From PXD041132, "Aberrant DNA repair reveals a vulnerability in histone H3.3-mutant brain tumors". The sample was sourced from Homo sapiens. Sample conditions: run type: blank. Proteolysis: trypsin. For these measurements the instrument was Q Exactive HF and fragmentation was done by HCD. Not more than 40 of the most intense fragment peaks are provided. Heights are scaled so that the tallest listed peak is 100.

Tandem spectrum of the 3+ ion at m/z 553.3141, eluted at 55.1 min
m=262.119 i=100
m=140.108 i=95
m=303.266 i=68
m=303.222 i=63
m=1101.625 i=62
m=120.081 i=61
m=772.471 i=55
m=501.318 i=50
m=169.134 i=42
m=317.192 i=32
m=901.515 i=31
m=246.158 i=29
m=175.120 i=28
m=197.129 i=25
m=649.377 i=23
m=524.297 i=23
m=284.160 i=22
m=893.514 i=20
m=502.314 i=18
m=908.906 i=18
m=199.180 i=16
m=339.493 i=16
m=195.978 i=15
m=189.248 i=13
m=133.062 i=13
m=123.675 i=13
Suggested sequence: FNVPVSLESK[Propionyl]K[Propionyl]AAR
Probability correct: 0.90
Elemental formula: C75H124N20O22 | Precursor mass error: +0.3 ppm | Cleavages seen: 9 of 13 | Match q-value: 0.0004 | Protein match: SAP domain-containing ribonucleoprotein (SARNP, P82979) | Location: 110-123 | Taxon: Homo sapiens | Observed mass: 1656.920 Da
Peaks accounted for:
  120.081 imm. F
  169.134 int VP-CO
  175.120 y_1
  197.129 int VP
  246.158 y_2
  262.119 b_2
  284.160 int PVS
  317.192 y_3
  501.318 y_4
  649.377 y_11^2
  772.471 y_6
  901.515 y_7
  1101.625 y_9